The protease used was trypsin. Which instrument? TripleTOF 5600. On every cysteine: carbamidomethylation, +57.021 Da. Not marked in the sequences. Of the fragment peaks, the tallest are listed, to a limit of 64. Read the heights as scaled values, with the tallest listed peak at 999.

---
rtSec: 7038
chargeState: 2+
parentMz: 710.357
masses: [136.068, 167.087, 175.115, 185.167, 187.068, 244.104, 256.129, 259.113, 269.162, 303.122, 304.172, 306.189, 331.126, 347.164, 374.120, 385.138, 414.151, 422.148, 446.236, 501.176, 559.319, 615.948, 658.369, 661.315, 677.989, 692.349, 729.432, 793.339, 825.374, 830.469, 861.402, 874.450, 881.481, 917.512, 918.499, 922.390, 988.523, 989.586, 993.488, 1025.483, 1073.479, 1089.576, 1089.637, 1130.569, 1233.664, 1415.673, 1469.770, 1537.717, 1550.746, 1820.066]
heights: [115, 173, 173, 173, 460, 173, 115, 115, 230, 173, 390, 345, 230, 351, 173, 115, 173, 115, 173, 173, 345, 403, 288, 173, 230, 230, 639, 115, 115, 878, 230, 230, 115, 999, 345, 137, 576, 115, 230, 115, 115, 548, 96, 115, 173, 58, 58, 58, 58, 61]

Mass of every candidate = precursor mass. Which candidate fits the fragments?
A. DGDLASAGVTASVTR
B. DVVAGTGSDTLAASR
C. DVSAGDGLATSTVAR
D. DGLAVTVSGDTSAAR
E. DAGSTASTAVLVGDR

Answer: E (DAGSTASTAVLVGDR).

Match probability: 0.99
Peak identities: b2+ 187.068, b4+ 331.126, y3+ 347.164, y4+ 446.236, y5+ 559.319, y7+ 729.432, y8+ 830.469, b10+ 861.402, y9+ 917.512, y10+ 988.523, y11+ 1089.576, b13+ 1130.569, y13+ 1233.664